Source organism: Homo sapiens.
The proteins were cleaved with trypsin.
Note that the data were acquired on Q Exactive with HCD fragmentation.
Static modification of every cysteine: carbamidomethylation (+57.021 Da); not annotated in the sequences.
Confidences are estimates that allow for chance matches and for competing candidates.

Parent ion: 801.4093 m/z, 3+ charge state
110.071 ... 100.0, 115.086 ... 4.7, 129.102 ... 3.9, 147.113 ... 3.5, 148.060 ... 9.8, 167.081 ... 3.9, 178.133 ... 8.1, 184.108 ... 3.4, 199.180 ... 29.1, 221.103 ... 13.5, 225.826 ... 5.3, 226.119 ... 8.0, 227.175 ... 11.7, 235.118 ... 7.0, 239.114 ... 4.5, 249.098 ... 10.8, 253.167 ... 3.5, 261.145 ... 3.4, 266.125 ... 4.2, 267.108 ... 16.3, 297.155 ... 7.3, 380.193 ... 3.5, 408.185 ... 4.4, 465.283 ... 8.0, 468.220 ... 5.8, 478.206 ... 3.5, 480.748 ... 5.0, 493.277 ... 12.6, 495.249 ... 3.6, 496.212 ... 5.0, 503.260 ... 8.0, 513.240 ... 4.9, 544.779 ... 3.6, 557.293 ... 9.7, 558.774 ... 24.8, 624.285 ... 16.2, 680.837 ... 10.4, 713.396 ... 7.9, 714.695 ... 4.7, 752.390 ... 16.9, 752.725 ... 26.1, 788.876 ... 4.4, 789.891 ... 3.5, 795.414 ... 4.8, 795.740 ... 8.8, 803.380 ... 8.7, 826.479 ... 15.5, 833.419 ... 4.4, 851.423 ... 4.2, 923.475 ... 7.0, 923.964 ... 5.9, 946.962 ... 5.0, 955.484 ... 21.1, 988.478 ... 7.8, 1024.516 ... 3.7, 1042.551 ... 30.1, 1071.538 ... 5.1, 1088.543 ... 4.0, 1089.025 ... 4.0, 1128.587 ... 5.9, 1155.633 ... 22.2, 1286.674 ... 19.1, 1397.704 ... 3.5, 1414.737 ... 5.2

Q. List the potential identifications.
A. LIEHPSSSHQMLSEIRPQAIE
Estimated confidence: secure, 99%

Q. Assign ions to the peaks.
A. 110.071 is immonium H, 148.060 is y1, 199.180 is a2, 226.119 is int(PQ), 227.175 is b2, 235.118 is int(HP), 239.114 is int(EH-CO), 249.098 is int(EH-H2O), 261.145 is y2, 266.125 is int(HQ), 267.108 is int(EH), 297.155 is int(PQA), 380.193 is int(IEH), 465.283 is a4, 493.277 is b4, 496.212 is int(PSSSH), 557.293 is y5, 558.774 is b10^2+, 680.837 is b12^2+, 713.396 is y6, 788.876 is b14^2+, 795.414 is precursor-H2O^3+, 795.740 is precursor-NH3^3+, 826.479 is y7, 833.419 is b8-H2O, 851.423 is b8, 923.475 is b16^2+, 946.962 is y17-NH3^2+, 955.484 is y17^2+, 988.478 is b9, 1042.551 is y9, 1071.538 is b19^2+, 1155.633 is y10, 1286.674 is y11, 1397.704 is y12-NH3, 1414.737 is y12

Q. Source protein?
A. AT-rich interactive domain-containing protein 2 (ARID2, Q68CP9), residues 467 to 487.

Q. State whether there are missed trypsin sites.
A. None.

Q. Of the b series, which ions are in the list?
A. b2, b4, b8, b9, b10, b12, b14, b16 and b19.

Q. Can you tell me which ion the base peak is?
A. Ion: immonium H. m/z: 110.071. Corresponds to the immonium ion of histidine.